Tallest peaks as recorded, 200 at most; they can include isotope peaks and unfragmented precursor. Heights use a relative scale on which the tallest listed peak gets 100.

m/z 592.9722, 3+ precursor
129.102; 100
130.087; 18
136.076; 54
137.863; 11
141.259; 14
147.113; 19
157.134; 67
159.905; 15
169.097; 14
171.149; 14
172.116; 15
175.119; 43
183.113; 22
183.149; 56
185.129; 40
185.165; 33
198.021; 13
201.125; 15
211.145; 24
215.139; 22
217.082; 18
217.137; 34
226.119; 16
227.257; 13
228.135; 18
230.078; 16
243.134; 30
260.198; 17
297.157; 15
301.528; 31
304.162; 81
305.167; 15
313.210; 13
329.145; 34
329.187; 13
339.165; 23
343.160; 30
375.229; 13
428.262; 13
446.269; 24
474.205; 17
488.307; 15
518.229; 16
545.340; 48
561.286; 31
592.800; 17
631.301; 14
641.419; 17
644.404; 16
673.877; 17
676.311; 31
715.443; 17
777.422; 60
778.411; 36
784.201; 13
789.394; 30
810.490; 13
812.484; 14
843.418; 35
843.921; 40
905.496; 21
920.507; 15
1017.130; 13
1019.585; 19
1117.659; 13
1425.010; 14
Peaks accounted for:
136.076 → Y immonium
157.134 → a2
175.119 → y1
185.129 → b2
375.229 → y3
428.262 → y4-18
446.269 → y4
545.340 → y5
644.404 → y6
715.443 → y7
812.484 → y8
Sequences that fit:
1. ALMGDQAYDPAVVASIR, high, 99%
Mods: none
Molecular formula: C77H125N21O25S
Calculated monoisotopic mass: 1775.8876 Da
Intensity explained: 21%
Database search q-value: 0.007
Precursor neutral mass: 1775.895 Da
Order taken from the database: A1-L2, M3-D9, S15-I16

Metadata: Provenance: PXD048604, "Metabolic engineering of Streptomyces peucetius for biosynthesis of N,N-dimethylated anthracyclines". Organism(s): Streptomyces peucetius subsp. caesius. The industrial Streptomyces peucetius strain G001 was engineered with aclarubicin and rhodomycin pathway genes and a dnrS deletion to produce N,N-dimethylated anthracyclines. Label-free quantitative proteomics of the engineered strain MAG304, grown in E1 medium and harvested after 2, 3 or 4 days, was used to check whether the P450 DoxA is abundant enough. Digestion protease: trypsin. MS instrument: Q Exactive HF | fragmentation: HCD.